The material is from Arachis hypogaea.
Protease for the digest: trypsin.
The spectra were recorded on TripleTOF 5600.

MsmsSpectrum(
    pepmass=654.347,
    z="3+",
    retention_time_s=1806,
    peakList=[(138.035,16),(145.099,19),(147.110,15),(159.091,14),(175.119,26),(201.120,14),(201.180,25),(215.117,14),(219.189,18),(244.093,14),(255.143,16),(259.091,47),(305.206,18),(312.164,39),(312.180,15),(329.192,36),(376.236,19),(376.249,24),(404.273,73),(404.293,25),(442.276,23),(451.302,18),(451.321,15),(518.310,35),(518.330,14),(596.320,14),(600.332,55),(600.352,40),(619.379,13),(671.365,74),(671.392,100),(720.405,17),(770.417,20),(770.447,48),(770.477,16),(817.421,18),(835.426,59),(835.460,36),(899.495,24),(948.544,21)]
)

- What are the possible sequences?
  1. (itraq8)-VNTTDLNEVASAIGPR 99%

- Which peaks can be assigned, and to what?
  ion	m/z
y1	175.119
y3	329.192
y4	442.276
y6	600.352
y7	671.392
y8	770.447
y9	899.495
b2	518.330
b3	619.379
b4	720.405
b5	835.460
b6	948.544
y2-NH3	255.143
y3-NH3	312.164
b5-H2O	817.421
internal-NE	244.093